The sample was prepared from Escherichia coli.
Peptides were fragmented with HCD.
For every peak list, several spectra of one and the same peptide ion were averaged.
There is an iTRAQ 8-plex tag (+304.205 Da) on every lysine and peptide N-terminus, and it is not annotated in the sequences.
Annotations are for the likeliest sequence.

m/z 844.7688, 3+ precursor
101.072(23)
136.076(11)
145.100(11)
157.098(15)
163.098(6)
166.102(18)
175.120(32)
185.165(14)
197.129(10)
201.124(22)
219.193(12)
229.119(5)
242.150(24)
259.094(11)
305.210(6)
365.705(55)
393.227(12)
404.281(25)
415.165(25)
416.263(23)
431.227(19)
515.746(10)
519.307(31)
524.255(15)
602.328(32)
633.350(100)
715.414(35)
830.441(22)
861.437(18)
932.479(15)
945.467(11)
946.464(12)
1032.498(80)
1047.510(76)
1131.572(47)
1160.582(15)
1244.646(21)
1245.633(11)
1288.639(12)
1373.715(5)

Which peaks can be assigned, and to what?
175.120 [y1], 416.263 [y3], 602.328 [y5], 715.414 [y6], 830.441 [y7], 945.467 [y8], 1032.498 [y9], 1131.572 [y10], 1244.646 [y11], 404.281 [b1], 519.307 [b2], 633.350 [b3], 861.437 [b5], 932.479 [b6], 1047.510 [b7], 1160.582 [b8], 1288.639 [b9], 201.124 [int DL-CO], 229.119 [int DL], 242.150 [int LQ], 415.165 [int PMAD], 101.072 [imm Q], 305.210 [intact tag], 946.464 [y8 M+1], 1245.633 [y11 M+1]

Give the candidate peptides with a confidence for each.
  VDNPMADLQLVSDDLGELQR (prob. 99%)

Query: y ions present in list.
y1, y3, y5, y6, y7, y8, y9, y10 and y11.